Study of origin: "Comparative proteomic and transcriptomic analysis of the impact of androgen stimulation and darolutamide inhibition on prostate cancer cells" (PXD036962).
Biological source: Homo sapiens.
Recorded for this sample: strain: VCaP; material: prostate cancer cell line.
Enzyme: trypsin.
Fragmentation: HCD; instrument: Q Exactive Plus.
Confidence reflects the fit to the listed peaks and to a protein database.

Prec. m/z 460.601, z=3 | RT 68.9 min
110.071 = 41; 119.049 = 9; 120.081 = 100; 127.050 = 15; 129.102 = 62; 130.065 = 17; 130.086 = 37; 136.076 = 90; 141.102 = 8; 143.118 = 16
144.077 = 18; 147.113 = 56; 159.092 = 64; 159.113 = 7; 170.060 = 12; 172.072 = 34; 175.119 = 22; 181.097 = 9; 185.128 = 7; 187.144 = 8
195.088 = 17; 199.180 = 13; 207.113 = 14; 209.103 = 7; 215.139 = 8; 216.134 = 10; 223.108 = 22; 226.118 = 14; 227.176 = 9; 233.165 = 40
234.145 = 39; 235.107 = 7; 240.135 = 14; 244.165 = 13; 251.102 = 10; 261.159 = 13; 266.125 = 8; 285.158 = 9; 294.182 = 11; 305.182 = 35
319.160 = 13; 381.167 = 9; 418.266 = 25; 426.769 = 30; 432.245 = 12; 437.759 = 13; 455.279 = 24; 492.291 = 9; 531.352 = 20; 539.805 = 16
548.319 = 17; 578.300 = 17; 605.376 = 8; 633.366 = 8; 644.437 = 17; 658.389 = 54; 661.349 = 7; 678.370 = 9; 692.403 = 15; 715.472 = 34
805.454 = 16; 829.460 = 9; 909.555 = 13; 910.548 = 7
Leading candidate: NGLWGHALLLASK - confident
Chemical formula: C64H102N18O16
Source protein: Protein transport protein Sec16A (SEC16A, O15027)
Protein's organism: Homo sapiens
Stretches of unproven order: none
Ions assigned:
110.071 = 41 [immonium H]; 119.049 = 9 [unassigned]; 120.081 = 100 [unassigned]; 127.050 = 15 [unassigned]; 129.102 = 62 [y1-H2O]; 130.065 = 17 [unassigned]; 130.086 = 37 [y1-NH3]; 136.076 = 90 [unassigned]; 141.102 = 8 [unassigned]; 143.118 = 16 [unassigned]
144.077 = 18 [a2]; 147.113 = 56 [y1]; 159.092 = 64 [immonium W]; 159.113 = 7 [unassigned]; 170.060 = 12 [unassigned]; 172.072 = 34 [b2]; 175.119 = 22 [unassigned]; 181.097 = 9 [unassigned]; 185.128 = 7 [int. AL]; 187.144 = 8 [unassigned]
195.088 = 17 [int. GH]; 199.180 = 13 [int. LL-CO]; 207.113 = 14 [unassigned]; 209.103 = 7 [int. HA]; 215.139 = 8 [unassigned]; 216.134 = 10 [y2-H2O]; 223.108 = 22 [unassigned]; 226.118 = 14 [unassigned]; 227.176 = 9 [int. LL]; 233.165 = 40 [unassigned]
234.145 = 39 [y2]; 235.107 = 7 [unassigned]; 240.135 = 14 [unassigned]; 244.165 = 13 [unassigned]; 251.102 = 10 [unassigned]; 261.159 = 13 [unassigned]; 266.125 = 8 [int. GHA]; 285.158 = 9 [b3]; 294.182 = 11 [unassigned]; 305.182 = 35 [y3]
319.160 = 13 [unassigned]; 381.167 = 9 [int. WGH]; 418.266 = 25 [y4]; 426.769 = 30 [y8^2+]; 432.245 = 12 [unassigned]; 437.759 = 13 [unassigned]; 455.279 = 24 [y9^2+]; 492.291 = 9 [unassigned]; 531.352 = 20 [y5]; 539.805 = 16 [y10-NH3^2+]
548.319 = 17 [y10^2+]; 578.300 = 17 [unassigned]; 605.376 = 8 [unassigned]; 633.366 = 8 [y12^2+]; 644.437 = 17 [y6]; 658.389 = 54 [unassigned]; 661.349 = 7 [unassigned]; 678.370 = 9 [unassigned]; 692.403 = 15 [unassigned]; 715.472 = 34 [y7]
805.454 = 16 [unassigned]; 829.460 = 9 [unassigned]; 909.555 = 13 [y9]; 910.548 = 7 [unassigned]